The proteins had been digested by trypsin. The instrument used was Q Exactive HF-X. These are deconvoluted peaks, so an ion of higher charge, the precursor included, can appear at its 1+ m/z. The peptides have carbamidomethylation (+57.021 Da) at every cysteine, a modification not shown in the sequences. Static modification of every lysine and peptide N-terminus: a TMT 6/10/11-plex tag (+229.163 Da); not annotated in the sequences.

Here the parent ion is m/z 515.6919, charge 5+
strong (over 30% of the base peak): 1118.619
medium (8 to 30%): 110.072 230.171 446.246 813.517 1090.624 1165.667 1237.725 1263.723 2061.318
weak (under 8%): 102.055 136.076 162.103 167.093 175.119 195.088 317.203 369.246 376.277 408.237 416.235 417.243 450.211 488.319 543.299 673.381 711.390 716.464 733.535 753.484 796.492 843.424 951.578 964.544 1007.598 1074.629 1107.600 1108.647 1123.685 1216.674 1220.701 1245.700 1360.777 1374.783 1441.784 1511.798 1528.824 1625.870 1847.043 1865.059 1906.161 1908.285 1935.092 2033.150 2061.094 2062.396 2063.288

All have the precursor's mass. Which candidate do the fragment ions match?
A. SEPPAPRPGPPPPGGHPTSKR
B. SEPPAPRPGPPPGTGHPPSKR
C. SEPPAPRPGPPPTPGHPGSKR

Option B: SEPPAPRPGPPPGTGHPPSKR. A count of matched b and y ions gives 9 for A, 13 for B and 9 for C.

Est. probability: 0.99
Fragment annotation: 1118.619 [b9], 813.517 [y5], 1090.624 [a9], 110.072 [imm. H], 1165.667 [y9], 230.171 [intact tag], 446.246 [b2], 964.544 [b7], 175.119 [y1], 1108.647 [y8], 1245.700 [y10-17], 543.299 [b3], 716.464 [y4], 1007.598 [y7], 450.211 [int PGTGH], 796.492 [y5-17], 711.390 [b5], 195.088 [int GH], 102.055 [imm. E], 1847.043 [y16-17], 317.203 [b1], 167.093 [int GH-28], 408.237 [int PRPG], 1935.092 [y17]